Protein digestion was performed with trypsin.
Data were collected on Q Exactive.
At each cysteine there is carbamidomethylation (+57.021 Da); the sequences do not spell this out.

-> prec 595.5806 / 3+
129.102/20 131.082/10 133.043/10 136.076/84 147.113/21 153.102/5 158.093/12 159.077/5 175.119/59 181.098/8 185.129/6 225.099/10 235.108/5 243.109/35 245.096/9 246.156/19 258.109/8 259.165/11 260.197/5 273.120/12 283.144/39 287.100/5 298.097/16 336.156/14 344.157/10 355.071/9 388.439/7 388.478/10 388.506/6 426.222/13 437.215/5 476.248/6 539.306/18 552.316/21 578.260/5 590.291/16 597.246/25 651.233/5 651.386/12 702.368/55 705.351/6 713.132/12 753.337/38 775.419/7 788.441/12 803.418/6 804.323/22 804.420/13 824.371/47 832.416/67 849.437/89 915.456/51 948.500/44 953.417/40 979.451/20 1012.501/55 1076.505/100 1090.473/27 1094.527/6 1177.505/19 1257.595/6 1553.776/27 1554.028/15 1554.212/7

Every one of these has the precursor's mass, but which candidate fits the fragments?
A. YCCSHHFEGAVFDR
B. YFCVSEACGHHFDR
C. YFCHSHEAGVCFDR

C fits best.

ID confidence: 0.99
Identified fragments: 136.076 = imm(Y), 175.119 = y1, 824.371 = y7, 953.417 = y8, 283.144 = a2, 753.337 = y6, 1090.473 = y9, 597.246 = y4, 1177.505 = y10, 158.093 = y1-NH3, 273.120 = y2-NH3, 133.043 = imm(C(cam)), 258.109 = internal EAG, 437.215 = y3